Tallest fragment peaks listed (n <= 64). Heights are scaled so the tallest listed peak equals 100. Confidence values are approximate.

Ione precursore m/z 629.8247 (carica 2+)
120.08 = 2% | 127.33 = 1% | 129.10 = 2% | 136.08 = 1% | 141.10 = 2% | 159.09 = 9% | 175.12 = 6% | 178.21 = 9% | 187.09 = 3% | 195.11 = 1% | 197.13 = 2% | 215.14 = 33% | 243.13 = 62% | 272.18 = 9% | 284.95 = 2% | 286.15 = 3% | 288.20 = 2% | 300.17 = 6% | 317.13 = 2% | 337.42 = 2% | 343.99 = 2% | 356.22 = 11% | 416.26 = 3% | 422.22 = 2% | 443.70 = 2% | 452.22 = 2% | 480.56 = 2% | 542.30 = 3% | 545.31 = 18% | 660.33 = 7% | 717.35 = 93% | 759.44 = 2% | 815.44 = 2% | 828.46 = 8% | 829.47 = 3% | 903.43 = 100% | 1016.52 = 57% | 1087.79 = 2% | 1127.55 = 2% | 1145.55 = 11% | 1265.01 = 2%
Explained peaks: 159.09 = immonium W; 175.12 = y1+; 215.14 = a2+; 243.13 = b2+; 272.18 = int LW-CO; 286.15 = y2-NH3+; 300.17 = int LW; 356.22 = b3+; 416.26 = y3+; 443.70 = y7-NH3++; 452.22 = y7++; 542.30 = b4+; 545.31 = y4+; 660.33 = y5+; 717.35 = y6+; 903.43 = y7+; 1016.52 = y8+; 1127.55 = y9-H2O+; 1145.55 = y9+
Candidates, best first:
#1 LELWGDELQR, probability 0.99
PTMs: none
Bonds covered: 8 of 9

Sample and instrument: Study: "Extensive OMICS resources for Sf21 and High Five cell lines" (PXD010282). The study covers Spodoptera frugiperda and Trichoplusia ni. Sample conditions: strain: High Five; material: cells; extract: tryptic peptides, high pH reversed-phase prefractionated; method: MaxQuant Andromeda peak list, HCD FTMS. Digestion: trypsin. Where isotope peaks gave a fragment's charge, it was converted to its singly charged m/z.